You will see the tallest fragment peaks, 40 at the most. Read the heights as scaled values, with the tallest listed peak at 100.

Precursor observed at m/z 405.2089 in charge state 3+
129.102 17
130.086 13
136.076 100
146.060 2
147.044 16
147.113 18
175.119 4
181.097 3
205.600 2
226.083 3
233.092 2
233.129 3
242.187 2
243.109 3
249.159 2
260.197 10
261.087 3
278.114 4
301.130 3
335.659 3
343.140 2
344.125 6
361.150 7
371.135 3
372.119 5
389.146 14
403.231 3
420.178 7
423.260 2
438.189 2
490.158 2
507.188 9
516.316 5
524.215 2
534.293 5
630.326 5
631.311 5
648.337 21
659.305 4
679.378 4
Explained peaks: 175.119 y1 +R, 403.231 y3 +VE, 516.316 y4 +I, 679.378 y5 +Y, 301.130 b2 +HY, 438.189 b3 +H, 420.178 b3-H2O, 136.076 Imm-Y
ID: HYHPYIVER
Confidence: 0.99
Close rivals: none found
Modifications: none
Elemental formula: C57H80N16O14
Calculated monoisotopic mass: 1212.6040 Da
Precursor error: +0.7 ppm
Bonds covered: 6 of 8
Measured neutral mass: 1212.605 Da
Order not fixed by the main ion series: H1-Y2, V7-E8

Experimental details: Material from Bombyx mori was analysed. Sample details: material: whole animal; time: egg, freshly laid (white); stage: egg. The enzyme used for digestion was trypsin. Tandem mass spectra were obtained on Orbitrap Exploris 480 by means of HCD fragmentation.